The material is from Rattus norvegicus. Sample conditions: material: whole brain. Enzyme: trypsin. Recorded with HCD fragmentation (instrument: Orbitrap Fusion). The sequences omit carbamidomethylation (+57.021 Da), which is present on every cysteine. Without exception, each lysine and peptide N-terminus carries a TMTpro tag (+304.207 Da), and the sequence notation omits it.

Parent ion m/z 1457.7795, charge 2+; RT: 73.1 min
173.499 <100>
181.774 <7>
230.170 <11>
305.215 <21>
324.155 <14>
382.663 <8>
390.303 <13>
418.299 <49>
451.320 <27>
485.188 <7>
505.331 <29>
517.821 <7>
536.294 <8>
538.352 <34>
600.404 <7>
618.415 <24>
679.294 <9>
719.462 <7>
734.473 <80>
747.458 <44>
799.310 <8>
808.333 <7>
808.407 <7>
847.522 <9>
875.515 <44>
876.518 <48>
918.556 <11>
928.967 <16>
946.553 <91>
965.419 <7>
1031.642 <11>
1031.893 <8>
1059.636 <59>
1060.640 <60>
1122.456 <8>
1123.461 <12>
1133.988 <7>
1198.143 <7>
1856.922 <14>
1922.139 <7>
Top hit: LSLEQALPPEPEEENAEPVSK
Match confidence: secure, 99%
Could also be: none found
Mods: only the fixed ones
Theoretical neutral mass: 2913.5468 Da
Precursor error: -0.8 ppm
Bond coverage: 10 of 20
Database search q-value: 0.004
Protein: FAS-associated factor 1 (Faf1, Q924K2)
Residues: 554-574
Species: Rattus norvegicus
Annotation: 305.22 cleaved tag, 324.16 internal-PPE, 390.30 a1, 418.30 b1, 451.32 y1, 485.19 internal-EPEE, 505.33 b2, 538.35 y2, 600.40 b3-H2O, 618.42 b3, 679.29 internal-PPEPEE, 719.46 a4, 734.47 y4, 747.46 b4, 847.52 a5, 875.52 b5, 876.52 b5 isotope, 918.56 a6, 946.55 b6, 1031.64 a7, 1059.64 b7, 1060.64 b7 isotope